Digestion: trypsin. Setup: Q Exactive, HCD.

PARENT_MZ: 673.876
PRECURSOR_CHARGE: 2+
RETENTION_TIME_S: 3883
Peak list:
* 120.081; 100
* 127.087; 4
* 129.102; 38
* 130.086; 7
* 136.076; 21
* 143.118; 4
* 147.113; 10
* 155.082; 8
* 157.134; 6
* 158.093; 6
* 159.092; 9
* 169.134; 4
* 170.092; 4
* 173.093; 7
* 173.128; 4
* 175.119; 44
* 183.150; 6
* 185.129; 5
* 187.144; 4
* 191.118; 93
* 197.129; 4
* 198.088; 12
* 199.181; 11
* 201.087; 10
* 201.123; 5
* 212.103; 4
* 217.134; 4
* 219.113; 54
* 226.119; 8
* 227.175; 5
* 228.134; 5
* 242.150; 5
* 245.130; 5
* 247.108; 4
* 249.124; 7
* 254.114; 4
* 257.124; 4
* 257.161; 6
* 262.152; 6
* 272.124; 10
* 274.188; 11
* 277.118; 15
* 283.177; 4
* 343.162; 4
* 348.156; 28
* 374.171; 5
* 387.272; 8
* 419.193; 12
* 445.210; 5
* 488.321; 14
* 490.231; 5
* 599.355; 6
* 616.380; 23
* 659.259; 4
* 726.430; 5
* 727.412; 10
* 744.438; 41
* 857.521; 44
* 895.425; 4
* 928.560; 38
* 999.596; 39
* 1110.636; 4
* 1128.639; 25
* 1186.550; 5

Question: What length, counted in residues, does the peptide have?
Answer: It has 12 residues.

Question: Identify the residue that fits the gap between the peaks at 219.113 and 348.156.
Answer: They sit 129.043 apart, and that matches glutamate (E) (residue mass 129.043).

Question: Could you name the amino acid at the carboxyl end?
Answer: R, arginine.

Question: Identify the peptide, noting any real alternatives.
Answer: AFEAALQQTIVR (confidence 0.99)

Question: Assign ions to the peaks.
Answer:
m/z 120.081: Imm-F
m/z 157.134: AL-CO internal
m/z 158.093: y1-NH3
m/z 173.093: EA-CO internal
m/z 175.119: y1
m/z 185.129: AL internal
m/z 191.118: a2
m/z 201.087: EA internal
m/z 219.113: b2
m/z 242.150: LQ internal
m/z 249.124: FE-CO internal
m/z 254.114: EAA-H2O internal
m/z 257.124: QQ internal
m/z 257.161: y2-NH3
m/z 272.124: EAA internal
m/z 274.188: y2
m/z 277.118: FE internal
m/z 348.156: b3
m/z 387.272: y3
m/z 419.193: b4
m/z 488.321: y4
m/z 490.231: b5
m/z 599.355: y5-NH3
m/z 616.380: y5
m/z 726.430: y6-H2O
m/z 727.412: y6-NH3
m/z 744.438: y6
m/z 857.521: y7
m/z 928.560: y8
m/z 999.596: y9
m/z 1110.636: y10-H2O
m/z 1128.639: y10

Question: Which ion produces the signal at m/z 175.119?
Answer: The peak at m/z 175.119 is the ion y1, which here means the last residue (R), charge 1+.

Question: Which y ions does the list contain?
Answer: y1, y2, y3, y4, y5, y6, y7, y8, y9 and y10.

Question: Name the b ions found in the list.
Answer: b2, b3, b4 and b5.

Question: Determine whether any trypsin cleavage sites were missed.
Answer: Missed sites: 0.